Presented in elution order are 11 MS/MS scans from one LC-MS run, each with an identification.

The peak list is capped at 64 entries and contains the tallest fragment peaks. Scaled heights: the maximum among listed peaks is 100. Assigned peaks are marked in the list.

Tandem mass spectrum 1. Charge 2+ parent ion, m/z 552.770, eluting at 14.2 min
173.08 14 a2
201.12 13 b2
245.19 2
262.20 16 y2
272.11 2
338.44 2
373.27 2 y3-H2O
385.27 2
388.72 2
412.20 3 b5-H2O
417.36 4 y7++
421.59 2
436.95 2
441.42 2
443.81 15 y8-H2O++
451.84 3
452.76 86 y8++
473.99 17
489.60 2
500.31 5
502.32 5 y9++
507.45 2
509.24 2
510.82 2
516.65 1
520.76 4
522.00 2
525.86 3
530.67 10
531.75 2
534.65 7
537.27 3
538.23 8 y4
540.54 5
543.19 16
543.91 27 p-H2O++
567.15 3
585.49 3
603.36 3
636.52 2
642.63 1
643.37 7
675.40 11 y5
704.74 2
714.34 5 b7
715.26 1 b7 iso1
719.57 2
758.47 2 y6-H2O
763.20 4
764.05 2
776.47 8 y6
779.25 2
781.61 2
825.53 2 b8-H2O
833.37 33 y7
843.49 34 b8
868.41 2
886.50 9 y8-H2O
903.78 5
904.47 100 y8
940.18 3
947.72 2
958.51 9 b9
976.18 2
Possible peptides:
  TVAGTHFEDK, probability 99%
Formula: C48H73N13O17
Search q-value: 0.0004
Source protein: Clostridial hydrophobic W (FXB42_07820, A0A5D0WNU2)
Position in protein: 884-893

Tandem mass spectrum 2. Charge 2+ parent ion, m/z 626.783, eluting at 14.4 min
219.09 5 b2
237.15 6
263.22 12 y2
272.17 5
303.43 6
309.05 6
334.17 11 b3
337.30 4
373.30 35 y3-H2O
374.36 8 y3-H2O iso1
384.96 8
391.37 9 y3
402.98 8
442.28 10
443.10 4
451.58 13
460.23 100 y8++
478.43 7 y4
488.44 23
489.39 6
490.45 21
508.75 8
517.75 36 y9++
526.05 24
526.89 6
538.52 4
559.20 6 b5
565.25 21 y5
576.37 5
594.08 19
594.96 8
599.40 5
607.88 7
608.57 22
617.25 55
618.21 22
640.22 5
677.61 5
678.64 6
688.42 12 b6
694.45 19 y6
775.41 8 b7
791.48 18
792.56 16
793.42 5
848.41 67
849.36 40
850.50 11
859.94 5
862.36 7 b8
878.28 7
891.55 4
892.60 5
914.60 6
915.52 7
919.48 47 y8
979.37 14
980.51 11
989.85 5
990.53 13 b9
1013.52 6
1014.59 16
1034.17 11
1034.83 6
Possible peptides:
  FADPQESSKPM(ox), probability 99%
Formula: C53H81N13O20S
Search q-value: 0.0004

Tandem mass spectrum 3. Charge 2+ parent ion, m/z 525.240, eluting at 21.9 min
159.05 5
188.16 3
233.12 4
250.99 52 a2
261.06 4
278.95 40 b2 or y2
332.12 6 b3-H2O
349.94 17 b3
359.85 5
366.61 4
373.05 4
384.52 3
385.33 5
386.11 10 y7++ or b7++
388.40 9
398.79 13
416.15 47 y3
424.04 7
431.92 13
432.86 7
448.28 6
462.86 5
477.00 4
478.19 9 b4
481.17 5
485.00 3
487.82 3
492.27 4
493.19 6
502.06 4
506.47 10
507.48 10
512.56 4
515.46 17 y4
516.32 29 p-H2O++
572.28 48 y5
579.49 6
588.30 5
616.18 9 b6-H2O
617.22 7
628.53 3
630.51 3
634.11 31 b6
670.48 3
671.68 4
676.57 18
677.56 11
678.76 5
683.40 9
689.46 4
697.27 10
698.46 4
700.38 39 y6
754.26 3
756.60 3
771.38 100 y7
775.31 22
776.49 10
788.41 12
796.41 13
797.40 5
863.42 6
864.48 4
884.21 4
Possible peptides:
  DYAQGVHIM(ox), probability 99%
Formula: C45H68N12O15S
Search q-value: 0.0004
Source protein: Methylenetetrahydrofolate reductase (yitJ, A0A1F2PCV5)
Position in protein: 268-276

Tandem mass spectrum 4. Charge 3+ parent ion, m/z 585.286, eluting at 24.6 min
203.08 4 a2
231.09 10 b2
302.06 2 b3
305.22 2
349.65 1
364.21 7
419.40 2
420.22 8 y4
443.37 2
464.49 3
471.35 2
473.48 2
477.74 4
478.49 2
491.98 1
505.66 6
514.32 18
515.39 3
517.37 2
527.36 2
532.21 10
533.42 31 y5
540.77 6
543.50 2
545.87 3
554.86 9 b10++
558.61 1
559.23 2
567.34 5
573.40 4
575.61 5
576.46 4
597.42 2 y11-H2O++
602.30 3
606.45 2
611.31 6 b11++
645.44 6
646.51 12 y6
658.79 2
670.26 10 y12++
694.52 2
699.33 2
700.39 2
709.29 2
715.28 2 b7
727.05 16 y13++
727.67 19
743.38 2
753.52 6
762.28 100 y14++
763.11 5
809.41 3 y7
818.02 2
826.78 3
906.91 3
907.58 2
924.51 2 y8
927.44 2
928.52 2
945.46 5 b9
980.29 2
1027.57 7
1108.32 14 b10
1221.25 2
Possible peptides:
  TEALKDGDDYIIN(deam)GTK, probability 98%
Formula: C75H120N18O30
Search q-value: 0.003
Source protein: Acyl-CoA dehydrogenase (acdA_1, A0A136WBL6)
Position in protein: 139-154

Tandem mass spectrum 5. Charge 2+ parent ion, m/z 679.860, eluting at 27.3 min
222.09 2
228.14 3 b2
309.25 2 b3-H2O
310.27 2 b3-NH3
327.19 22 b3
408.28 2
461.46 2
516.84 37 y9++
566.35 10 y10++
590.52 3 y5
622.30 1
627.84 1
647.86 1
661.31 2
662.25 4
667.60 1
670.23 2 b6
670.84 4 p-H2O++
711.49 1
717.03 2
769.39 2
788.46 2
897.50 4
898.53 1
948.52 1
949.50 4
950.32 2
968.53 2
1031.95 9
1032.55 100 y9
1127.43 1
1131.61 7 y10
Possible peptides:
  NLVPM(ox)VVEQTGR, probability 99%
Formula: C57H99N17O19S
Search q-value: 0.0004

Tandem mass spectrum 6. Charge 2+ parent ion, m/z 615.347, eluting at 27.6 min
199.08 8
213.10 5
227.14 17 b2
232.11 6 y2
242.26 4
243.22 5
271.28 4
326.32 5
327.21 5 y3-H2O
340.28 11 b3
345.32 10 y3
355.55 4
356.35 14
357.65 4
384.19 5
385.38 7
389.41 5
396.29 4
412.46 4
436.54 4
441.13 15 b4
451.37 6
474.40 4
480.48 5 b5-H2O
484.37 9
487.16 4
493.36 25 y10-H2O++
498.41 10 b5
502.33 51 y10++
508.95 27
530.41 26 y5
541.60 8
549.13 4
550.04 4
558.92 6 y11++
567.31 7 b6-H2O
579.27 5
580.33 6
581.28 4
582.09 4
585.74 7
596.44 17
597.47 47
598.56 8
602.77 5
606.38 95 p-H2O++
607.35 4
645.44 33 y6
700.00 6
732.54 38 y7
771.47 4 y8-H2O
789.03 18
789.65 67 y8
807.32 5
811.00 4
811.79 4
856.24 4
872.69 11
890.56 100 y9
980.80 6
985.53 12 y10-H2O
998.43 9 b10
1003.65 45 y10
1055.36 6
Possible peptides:
  ILLTGSN(deam)GQLGR, probability 99%
Formula: C52H92N16O18
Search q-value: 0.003

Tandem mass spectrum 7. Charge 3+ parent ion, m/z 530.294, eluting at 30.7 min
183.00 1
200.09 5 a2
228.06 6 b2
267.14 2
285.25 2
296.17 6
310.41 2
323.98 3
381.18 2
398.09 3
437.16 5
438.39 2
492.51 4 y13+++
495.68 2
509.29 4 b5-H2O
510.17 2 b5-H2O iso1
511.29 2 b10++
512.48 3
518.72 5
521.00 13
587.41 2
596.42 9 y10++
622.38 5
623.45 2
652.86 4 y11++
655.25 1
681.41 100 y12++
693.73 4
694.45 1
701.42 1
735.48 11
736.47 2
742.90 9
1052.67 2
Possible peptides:
  NLGLEPIGKVEEYK, probability 90%
Formula: C72H117N17O23
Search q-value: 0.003
Source protein: ABC transporter substrate-binding protein (FXB42_10660, A0A5D0WLT4)
Position in protein: 111-124

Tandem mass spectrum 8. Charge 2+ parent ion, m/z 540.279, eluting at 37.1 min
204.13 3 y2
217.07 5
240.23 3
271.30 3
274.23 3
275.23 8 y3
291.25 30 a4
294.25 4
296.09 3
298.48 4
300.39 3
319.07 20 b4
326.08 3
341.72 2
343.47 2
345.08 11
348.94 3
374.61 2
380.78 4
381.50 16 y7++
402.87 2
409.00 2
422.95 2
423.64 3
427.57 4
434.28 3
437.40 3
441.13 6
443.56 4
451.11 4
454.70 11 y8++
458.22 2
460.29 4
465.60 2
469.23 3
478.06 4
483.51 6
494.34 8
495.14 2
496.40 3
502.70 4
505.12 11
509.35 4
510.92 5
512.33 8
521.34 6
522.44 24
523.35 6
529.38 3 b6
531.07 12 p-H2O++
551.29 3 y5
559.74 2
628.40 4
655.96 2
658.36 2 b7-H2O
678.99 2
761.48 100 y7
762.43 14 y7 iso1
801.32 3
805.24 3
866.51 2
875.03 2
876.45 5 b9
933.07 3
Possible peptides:
  GGGFPIFEAGK, probability 99%
Formula: C51H74N12O14
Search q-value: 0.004
Source protein: Heme-binding protein (ACWI_25670, A0A1F2PFQ7)
Position in protein: 99-109

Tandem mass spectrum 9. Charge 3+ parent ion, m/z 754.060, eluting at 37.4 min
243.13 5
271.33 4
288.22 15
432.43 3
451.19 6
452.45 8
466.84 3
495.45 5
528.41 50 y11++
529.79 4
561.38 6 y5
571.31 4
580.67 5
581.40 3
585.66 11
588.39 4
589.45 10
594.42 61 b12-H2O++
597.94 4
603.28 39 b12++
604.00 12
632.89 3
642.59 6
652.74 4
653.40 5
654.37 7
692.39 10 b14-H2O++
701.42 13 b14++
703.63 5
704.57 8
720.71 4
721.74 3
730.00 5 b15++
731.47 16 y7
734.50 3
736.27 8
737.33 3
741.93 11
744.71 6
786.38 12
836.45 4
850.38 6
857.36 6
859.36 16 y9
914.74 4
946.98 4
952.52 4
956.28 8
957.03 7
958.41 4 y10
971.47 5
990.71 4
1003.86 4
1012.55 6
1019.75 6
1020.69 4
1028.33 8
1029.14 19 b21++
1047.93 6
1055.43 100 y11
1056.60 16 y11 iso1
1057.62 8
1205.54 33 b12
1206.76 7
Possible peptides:
  GRTQTAFSEGGLPVGAGLEDLGK, probability 90%
Formula: C97H158N28O34
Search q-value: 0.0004

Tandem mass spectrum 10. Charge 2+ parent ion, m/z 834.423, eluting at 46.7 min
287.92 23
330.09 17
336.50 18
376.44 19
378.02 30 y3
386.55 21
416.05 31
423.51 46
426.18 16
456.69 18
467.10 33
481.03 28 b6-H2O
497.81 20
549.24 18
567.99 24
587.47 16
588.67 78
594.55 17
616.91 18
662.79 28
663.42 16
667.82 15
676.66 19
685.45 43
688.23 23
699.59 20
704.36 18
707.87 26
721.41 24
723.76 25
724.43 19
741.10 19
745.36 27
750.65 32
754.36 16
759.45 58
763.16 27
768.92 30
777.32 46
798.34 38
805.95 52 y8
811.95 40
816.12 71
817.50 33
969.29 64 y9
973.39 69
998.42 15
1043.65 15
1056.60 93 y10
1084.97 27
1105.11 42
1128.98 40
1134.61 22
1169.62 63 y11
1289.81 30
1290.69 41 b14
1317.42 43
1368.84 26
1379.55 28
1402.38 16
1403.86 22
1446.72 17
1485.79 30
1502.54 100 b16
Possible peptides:
  GSLAGLLSYGDANAIVM(ox), probability 99%
Formula: C72H118N18O25S
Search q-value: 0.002
Source protein: Phosphoenolpyruvate hydrolase family protein (ACWI_08350, A0A1F2PK07)
Position in protein: 58-74

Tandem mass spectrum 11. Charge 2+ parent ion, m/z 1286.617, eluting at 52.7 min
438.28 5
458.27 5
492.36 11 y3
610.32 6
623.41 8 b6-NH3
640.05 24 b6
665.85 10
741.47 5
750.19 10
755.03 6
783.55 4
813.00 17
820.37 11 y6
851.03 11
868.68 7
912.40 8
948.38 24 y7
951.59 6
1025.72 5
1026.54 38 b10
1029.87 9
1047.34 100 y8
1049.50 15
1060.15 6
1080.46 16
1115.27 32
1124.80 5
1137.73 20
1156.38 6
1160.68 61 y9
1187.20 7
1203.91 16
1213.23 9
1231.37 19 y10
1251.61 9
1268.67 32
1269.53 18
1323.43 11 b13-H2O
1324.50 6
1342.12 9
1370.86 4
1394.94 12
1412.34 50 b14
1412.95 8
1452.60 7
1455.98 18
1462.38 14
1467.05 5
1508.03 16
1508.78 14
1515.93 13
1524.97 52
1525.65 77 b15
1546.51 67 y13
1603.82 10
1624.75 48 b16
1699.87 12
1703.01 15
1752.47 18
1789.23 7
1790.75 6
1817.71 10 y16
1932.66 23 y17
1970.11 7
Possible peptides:
  ANILDIDDGVSDIAIVQNDVM(ox)YY, probability 90%
Formula: C112H174N26O41S
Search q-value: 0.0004
Source protein: NMT1/THI5 like protein (CLNEO_06100, A0A136WJ87)
Position in protein: 86-108

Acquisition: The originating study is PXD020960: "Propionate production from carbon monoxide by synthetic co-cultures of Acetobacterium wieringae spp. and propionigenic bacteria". The study's record names Acetobacterium wieringae and Anaerotignum neopropionicum DSM 3847. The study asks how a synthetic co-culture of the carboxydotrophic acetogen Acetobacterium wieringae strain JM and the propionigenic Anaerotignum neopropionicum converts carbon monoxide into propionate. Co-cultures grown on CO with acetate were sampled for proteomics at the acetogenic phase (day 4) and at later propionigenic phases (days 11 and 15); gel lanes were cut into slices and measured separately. Sample details: strain: Acetobacterium wieringae strain JM + Anaerotignum neopropionicum DSM 3847; material: cell pellet; treatment: carbon monoxide with 20 mM acetate; medium: basal medium with 1 mM formate, 0.1 g/L yeast extract, 20 mM acetate, CO/N2/CO2 (50:30:20) headspace; time: day 15; extract: SDS lysate, in-gel trypsin digest; fraction: gel slice 3. The enzyme used for digestion was trypsin. Acquisition: CID on LTQ Orbitrap. Expect fragment mass errors of up to 0.5 m/z.